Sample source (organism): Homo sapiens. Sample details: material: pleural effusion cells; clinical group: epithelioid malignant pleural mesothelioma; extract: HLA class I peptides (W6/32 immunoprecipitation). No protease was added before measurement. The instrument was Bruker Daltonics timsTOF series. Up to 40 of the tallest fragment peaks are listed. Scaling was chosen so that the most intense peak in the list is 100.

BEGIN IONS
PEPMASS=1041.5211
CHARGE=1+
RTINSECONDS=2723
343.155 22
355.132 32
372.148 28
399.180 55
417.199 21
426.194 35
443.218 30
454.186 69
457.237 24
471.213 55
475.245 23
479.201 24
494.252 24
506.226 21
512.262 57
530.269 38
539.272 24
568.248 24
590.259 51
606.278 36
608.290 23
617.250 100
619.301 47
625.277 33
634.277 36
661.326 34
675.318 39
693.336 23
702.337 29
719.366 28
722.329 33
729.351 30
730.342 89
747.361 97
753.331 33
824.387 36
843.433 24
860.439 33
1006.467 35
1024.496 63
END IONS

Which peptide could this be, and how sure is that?
QDAGVYLLY (confidence 99%)

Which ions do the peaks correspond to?
372.148 -> b4; 471.213 -> b5; 634.277 -> b6; 747.361 -> b7; 860.439 -> b8; 454.186 -> b5-NH3; 617.250 -> b6-NH3; 729.351 -> b7-H2O; 443.218 -> a5; 606.278 -> a6; 719.366 -> a7; 1024.496 -> precursor-NH3; 343.155 -> int. DAGV

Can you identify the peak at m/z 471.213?
m/z 471.213 is identified as b5, representing the first 5 residues (QDAGV), charge 1+.

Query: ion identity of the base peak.
The ion observed at m/z 617.250 is b6-NH3. It represents the first 6 residues (QDAGVY), charge 1+ after loss of ammonia.

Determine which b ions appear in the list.
b4, b5, b6, b7 and b8.

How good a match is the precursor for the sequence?
That is an error of -3.9 ppm, since the calculated m/z is 1041.5251.